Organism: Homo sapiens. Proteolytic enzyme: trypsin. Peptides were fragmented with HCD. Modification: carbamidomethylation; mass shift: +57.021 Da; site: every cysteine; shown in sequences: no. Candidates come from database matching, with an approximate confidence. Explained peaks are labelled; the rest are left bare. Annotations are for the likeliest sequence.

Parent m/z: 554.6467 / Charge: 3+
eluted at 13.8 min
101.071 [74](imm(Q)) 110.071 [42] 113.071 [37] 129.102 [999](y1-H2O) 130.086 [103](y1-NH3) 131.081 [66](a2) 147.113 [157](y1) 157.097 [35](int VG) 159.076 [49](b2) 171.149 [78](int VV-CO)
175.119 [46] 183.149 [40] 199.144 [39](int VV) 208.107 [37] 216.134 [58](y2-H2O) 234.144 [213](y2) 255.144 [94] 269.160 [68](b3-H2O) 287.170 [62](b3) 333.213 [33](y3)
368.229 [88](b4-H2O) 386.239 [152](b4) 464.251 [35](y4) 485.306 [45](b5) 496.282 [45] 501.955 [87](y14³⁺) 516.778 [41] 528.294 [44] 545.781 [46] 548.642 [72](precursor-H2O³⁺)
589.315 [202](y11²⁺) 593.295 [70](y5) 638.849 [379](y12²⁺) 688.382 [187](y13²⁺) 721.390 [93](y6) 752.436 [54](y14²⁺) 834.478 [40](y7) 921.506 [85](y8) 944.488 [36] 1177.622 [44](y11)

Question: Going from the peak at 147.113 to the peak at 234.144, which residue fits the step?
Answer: The interval measures 87.031 and matches serine (S), residue mass 87.032.

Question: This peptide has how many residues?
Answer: Number of residues: 16.

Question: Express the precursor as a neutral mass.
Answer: The calculation (m/z − 1.00728) × 3 returns 1660.918 Da.

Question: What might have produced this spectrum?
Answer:
1. GTKVVGAQSLKEMVSK - 99%